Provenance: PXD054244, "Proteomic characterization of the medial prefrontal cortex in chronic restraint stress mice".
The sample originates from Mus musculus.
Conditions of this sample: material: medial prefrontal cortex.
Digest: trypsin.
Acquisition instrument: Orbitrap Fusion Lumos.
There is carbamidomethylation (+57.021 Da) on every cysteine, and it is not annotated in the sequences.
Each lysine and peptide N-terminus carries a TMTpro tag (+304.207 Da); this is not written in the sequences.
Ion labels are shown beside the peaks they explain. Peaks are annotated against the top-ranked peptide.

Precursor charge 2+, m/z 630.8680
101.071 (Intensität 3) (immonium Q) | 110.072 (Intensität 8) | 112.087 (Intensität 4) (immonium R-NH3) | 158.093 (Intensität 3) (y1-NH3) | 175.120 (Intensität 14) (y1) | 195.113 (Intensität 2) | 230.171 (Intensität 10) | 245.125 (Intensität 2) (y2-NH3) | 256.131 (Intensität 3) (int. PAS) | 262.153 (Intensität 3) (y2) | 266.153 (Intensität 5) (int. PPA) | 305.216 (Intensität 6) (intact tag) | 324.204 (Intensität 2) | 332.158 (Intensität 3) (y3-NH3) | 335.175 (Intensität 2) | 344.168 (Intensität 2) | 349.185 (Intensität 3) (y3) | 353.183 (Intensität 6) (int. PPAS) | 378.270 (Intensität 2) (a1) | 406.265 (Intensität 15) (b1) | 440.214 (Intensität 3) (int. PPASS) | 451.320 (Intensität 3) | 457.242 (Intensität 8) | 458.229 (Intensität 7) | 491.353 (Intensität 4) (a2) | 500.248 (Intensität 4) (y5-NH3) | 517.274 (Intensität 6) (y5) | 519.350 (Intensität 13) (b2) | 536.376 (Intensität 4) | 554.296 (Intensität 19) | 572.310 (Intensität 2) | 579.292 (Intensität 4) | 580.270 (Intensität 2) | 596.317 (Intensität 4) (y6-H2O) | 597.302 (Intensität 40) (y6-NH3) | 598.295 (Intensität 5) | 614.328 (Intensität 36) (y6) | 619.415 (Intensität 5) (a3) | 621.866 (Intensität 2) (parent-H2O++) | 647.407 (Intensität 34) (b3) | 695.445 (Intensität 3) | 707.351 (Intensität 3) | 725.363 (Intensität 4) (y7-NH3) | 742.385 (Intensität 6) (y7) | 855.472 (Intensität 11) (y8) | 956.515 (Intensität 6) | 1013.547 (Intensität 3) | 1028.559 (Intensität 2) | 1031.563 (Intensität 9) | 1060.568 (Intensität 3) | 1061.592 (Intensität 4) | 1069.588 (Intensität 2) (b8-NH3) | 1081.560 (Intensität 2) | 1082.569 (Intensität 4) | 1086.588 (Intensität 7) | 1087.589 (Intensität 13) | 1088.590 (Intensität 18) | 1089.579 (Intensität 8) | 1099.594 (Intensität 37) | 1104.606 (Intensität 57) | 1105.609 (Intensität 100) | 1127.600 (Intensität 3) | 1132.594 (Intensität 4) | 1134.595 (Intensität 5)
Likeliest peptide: TLQPPASSR
Confidence: 99%
Modifications: only the fixed ones | Elemental formula: C48[13C]7H94N14[15N]2O17 | Theoretical neutral mass: 1259.7158 Da | Precursor error: +4.4 ppm | Share of listed intensity explained: 40% | Bonds covered: 7 of 8 | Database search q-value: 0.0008 | Organism: Mus musculus | Observed mass: 1259.721 Da | Order taken from the database: P5-A6